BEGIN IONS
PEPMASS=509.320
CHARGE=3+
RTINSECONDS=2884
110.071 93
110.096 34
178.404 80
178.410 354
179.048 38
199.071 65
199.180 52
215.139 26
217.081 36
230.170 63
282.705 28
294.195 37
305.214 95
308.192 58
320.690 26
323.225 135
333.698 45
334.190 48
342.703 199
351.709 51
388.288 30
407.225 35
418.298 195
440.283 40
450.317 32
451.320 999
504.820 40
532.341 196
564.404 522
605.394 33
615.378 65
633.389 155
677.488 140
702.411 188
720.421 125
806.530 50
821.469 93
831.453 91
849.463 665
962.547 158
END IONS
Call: (tmtpro)-LNTSELIK(tmtpro)
Reliability: very strong, 99%
Other candidates: -
Modified residues: a TMTpro tag on the N-terminus and a TMTpro tag on K8
Formula: C56[13C]14H122N12[15N]4O20
Intensity explained: 72%
Bonds covered: 7 of 7
Protein match: H(+)/Cl(-) exchange transporter 3 (CLCN3, P51790)
Protein positions: 450-457
Species: Homo sapiens
Order taken from the database: none
Assigned peaks: 451.320 is y1, 564.404 is y2, 282.705 is y2^2, 677.488 is y3, 806.530 is y4, 418.298 is b1, 532.341 is b2, 633.389 is b3, 720.421 is b4, 849.463 is b5, 962.547 is b6, 615.378 is b3-H2O, 702.411 is b4-H2O, 831.453 is b5-H2O, 605.394 is a3, 821.469 is a5, 199.071 is internal-SE-H2O, 217.081 is internal-SE, 305.214 is tag ion

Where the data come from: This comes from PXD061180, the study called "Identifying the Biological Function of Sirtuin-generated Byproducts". This one is from Homo sapiens. Proteins were subjected to digestion with trypsin. These are HCD spectra acquired on Orbitrap Fusion Lumos.